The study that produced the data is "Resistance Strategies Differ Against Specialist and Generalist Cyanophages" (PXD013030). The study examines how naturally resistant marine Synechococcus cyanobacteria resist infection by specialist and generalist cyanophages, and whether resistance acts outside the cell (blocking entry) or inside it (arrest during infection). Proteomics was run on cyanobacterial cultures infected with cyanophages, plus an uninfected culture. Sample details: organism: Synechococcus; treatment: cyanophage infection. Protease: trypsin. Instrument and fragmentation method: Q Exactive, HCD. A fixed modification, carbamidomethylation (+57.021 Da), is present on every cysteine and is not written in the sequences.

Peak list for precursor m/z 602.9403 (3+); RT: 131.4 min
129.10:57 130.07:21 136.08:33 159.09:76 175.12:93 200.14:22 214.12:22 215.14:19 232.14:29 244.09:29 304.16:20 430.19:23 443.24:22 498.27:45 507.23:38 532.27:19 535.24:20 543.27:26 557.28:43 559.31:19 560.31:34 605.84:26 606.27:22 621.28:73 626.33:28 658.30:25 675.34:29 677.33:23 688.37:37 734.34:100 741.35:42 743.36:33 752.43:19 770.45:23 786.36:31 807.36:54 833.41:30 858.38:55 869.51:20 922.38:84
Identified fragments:
| m/z | ion |
|---|---|
| 175.12 | y1 +R |
| 232.14 | y2 +G |
| 507.23 | y4 +QM(+15.99) |
| 621.28 | y5 +N |
| 807.36 | y6 +W |
| 922.38 | y7 +D |
| 214.12 | b2 +VN |
| 430.19 | b4 +DT |
| 543.27 | b5 +L |
| 658.30 | b6 +D |
| 786.36 | b7 +Q |
| 443.24 | y4-64 |
| 557.28 | y5-64 |
| 743.36 | y6-64 |
| 858.38 | y7-64 |
| 159.09 | imm W |
Peptide: VNDTLDQVDWNQM(+15.99)GR (prob. 99%)
PTMs: oxidation on M13
Theoretical neutral mass: 1805.8003 Da
Error: -0.7 ppm
Matched intensity: 50%
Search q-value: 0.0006
Neutral mass: 1805.799 Da
Stretches of unproven order: V1-N2, D3-T4, Q12-M13